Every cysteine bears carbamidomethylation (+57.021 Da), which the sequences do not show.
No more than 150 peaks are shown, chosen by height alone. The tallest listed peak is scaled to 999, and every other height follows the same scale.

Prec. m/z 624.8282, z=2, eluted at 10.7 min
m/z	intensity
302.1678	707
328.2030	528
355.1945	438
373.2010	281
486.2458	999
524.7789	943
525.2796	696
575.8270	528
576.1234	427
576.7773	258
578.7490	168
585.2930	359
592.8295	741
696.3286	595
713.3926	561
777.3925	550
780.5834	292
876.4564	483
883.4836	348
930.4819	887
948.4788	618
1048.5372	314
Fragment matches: y6 (777.3925), y7 +V (876.4564), y9 +TA (1048.5372), y9^2 (524.7789), b3 +TVT (302.1678), b4 +A (373.2010), y5-CH4SO (585.2930), y8-NH3 (930.4819), b4-H2O (355.1945), parent-CH4SO^2 (592.8295), y9^2 isotope (525.2796)
Match: TVTAVKEEM(+15.99)PK
How sure: 0.90
Could also be: none
Molecular formula: C53H93N13O19S
Calculated mass: 1247.6431 Da
Precursor mass error: -1.0 ppm
Observed mass: 1247.642 Da
Residues the ladder does not order: T1-V2, K6-K11

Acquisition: The sample was taken from Flavobacterium johnsoniae. The sample: medium: CYE medium. The sample was digested using trypsin. For these measurements the instrument was timsTOF Pro.